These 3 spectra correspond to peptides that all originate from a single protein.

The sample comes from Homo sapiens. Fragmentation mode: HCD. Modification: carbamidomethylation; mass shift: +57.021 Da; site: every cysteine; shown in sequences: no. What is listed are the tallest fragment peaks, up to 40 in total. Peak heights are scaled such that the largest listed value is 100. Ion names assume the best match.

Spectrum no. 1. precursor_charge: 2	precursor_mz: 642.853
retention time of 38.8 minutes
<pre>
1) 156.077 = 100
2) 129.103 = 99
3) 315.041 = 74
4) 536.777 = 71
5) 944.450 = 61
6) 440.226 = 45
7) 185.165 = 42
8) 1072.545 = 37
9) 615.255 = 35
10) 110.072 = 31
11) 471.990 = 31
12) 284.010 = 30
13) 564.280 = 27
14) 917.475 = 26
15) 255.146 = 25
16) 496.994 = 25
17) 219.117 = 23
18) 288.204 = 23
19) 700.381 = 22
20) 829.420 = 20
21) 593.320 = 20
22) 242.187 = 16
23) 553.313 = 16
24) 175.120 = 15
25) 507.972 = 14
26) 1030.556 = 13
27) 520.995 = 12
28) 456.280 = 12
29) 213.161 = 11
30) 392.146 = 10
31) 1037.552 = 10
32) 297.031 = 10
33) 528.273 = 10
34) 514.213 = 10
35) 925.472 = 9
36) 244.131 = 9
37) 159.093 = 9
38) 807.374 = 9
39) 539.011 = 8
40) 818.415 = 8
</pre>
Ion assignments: Imm-H 110.072 | y1 156.077 | a2 185.165 | b2 213.161 | internal-LK 242.187 | internal-KD 244.131 | y2 255.146 | internal-DEF 392.146 | y4 440.226 | b4 456.280 | y9²⁺ 536.777 | y5 553.313 | y10²⁺ 593.320 | y6 700.381 | y7 829.420 | y8 944.450 | b9 1030.556 | y9 1072.545
Interpretation: VLKDEFLGQVH
Match confidence: almost certain

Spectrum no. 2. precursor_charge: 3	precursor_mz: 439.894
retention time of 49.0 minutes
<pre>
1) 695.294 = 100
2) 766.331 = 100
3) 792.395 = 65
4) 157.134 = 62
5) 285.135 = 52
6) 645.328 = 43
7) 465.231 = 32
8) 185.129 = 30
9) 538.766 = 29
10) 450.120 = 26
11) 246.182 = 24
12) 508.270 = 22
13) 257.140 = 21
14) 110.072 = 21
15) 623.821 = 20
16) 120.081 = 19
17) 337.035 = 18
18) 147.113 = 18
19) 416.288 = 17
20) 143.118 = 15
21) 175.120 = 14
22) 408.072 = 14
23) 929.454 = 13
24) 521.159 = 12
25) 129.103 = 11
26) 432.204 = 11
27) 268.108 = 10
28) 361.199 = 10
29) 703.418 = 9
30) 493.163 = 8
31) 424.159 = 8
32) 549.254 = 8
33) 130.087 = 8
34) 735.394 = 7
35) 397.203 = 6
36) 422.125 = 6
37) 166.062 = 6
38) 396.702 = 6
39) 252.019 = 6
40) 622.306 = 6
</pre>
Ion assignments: Imm-H 110.072 | Imm-F 120.081 | y1 175.120 | y2 361.199 | y5²⁺ 396.702 | internal-FHF 432.204 | y6²⁺ 465.231 | y3 508.270 | y7²⁺ 538.766 | y9²⁺ 623.821 | y4 645.328 | y5 792.395 | y6 929.454
Interpretation: AGIFHFHFWR
Match confidence: almost certain

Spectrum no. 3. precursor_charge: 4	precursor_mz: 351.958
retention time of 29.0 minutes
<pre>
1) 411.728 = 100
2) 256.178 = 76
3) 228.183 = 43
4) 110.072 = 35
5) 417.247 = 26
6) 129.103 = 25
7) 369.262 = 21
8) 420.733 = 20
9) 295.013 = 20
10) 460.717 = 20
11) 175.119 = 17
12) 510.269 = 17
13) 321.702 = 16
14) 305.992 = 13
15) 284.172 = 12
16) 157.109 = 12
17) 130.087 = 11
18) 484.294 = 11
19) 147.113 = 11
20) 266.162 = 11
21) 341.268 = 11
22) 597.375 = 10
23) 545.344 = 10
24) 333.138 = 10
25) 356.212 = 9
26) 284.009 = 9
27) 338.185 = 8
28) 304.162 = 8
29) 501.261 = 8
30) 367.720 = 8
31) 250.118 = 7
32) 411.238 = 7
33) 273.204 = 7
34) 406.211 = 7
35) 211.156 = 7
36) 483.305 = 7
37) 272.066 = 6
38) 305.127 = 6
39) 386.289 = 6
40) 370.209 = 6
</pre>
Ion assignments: Imm-H 110.072 | y1-H2O 129.103 | y1-NH3 130.087 | y1 147.113 | a2 228.183 | b2 256.178 | y2-H2O 266.162 | y2 284.172 | internal-SHL 338.185 | a3 341.268 | y6²⁺ 367.720 | b3 369.262 | y7²⁺ 411.238 | b4 483.305 | y4 484.294 | y9-NH3²⁺ 510.269 | y5 597.375
Interpretation: RVINTSHLSIHK
Match confidence: almost certain

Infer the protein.
Calpain-5 (CAPN5, O15484).

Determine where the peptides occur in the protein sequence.
AGIFHFHFWR (118-127), RVINTSHLSIHK (341-352), VLKDEFLGQVH (586-596).

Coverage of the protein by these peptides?
5% of the protein: 33 of 640 residues.